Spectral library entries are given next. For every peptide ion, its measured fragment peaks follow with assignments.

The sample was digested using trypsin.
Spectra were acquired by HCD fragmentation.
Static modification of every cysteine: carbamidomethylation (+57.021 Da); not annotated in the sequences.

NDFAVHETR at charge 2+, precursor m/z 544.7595
  120.081   429 (Imm-F)
  129.102   1000
  130.086   386
  143.118   279 (internal-AV-CO)
  165.920   172
  171.112   193 (internal-AV)
  175.119   187 (y1)
  230.077   411 (b2)
  276.164   243 (y2)
  301.666   150
  377.144   238 (b3)
  532.413   149
  542.267   709 (y4)
  641.332   361 (y5)
  712.376   444 (y6)
  793.794   193
  859.451   209 (y7)
  860.451   285
Conf.: confident, 99%

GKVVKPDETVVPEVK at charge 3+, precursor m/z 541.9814
  169.097   173 (b2-NH3)
  171.149   119
  175.119   330
  186.124   654 (b2)
  202.085   128
  213.086   142 (internal-PD)
  227.102   409 (internal-PE)
  228.171   142 (y2-H2O)
  230.076   196
  246.180   615 (y2)
  265.119   201
  267.181   185 (b3-H2O)
  285.194   133 (b3)
  313.861   123
  326.170   265 (internal-VPE)
  472.275   1000 (y4)
  524.246   141
  563.254   131
  571.349   230 (y5)
  620.845   256 (y11^2)
  650.018   132
  670.421   138 (y6)
  757.393   132
  769.399   205
  954.535   196 (b9)
  1040.831   133
  1053.594   225 (b10)
  1112.580   229 (y10)
  1113.585   347
  1197.460   168
  1305.167   129
Conf.: confident, 99%